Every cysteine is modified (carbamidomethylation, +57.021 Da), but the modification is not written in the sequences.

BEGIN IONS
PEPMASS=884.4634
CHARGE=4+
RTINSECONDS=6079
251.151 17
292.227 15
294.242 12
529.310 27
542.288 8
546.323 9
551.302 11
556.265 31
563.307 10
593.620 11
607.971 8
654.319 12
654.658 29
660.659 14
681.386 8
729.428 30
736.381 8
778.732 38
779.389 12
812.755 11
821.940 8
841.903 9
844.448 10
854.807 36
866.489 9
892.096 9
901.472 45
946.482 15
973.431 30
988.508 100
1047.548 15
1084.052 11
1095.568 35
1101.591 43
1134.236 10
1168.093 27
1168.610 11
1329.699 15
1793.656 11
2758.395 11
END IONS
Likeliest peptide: HISDLYEDLRDGHNLISLLEVLSGDSLPREK isolated at M+1, good
Chemical formula: C154H249N43O52
Matched intensity: 52%
Species: Homo sapiens
Order taken from the database: H1-I2, S3-D8, L9-L15, S17-L19, S26-L27, P28-K31
Interpreted peaks:
  988.508 y9
  901.472 y8
  1101.591 y10
  778.732 b20(3+)
  973.431 b8
  729.428 y6
  529.310 y4
  251.151 b2
  946.482 b16(2+)
  1329.699 y12
  593.620 b15(3+)
  551.302 y10(2+)
  844.448 y7
  821.940 y15(2+)
  542.288 y10-H2O(2+)

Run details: Species of origin: Homo sapiens. Recorded for this sample: strain: U2OS; extract: His10-SUMO-2 conjugate purification (denaturing). enzyme=trypsin. Which fragmentation method? HCD.